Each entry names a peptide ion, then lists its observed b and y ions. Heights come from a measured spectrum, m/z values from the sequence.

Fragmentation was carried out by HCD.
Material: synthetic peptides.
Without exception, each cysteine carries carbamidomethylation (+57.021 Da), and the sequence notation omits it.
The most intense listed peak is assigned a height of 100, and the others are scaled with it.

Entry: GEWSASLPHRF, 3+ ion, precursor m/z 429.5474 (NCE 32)
166.086 17 y1
187.071 14 b2
278.653 19 y4++
322.187 7 y2
457.746 5 y8++
459.246 17 y3
556.299 100 y4
669.383 9 y5
756.415 23 y6
827.452 16 y7
914.484 22 y8

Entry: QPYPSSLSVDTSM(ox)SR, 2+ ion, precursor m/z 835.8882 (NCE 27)
175.119 2 y1
226.119 7 b2
262.151 5 y2
389.182 27 b3
409.186 3 y3
486.235 2 b4
496.218 9 y4
597.266 29 y5
641.801 100 y12++
712.293 37 y6
723.332 46 y13++
771.859 5 y14++
773.383 2 b7
811.361 24 y7
898.393 91 y8
1011.478 29 y9
1098.510 29 y10
1185.542 15 y11
1282.594 45 y12
1445.658 13 y13

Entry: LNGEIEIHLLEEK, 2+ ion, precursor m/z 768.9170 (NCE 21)
147.113 1 y1
228.134 1 b2
276.155 2 y2
285.156 1 b3
405.198 1 y3
414.198 2 b4
518.282 1 y4
527.282 1 b5
562.322 1 y9++
626.843 1 y10++
631.366 1 y5
655.354 5 y11++
656.325 1 b6
695.864 1 b12++
712.375 4 y12++
768.425 6 y6
769.409 100 b7
881.509 2 y7
906.468 1 b8
1010.552 3 y8
1019.552 1 b9
1123.636 2 y9
1132.636 1 b10
1252.678 1 y10
1261.679 2 b11
1309.700 2 y11
1390.721 1 b12
1423.743 1 y12

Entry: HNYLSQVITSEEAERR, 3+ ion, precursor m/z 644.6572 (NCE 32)
166.114 13 y2++
175.119 10 y1
252.109 37 b2
266.154 3 y4++
330.675 4 y5++
331.220 5 y2
415.172 9 b3
528.257 5 b4
528.777 1 b9++
531.300 2 y4
545.778 2 y9++
595.312 3 y10++
615.289 1 b5
659.341 6 y11++
660.342 2 y5
702.857 24 y12++
743.347 4 b6
759.400 28 y13++
840.931 78 y14++
842.416 12 b7
879.426 2 b15++
897.953 100 y15++
977.465 2 y8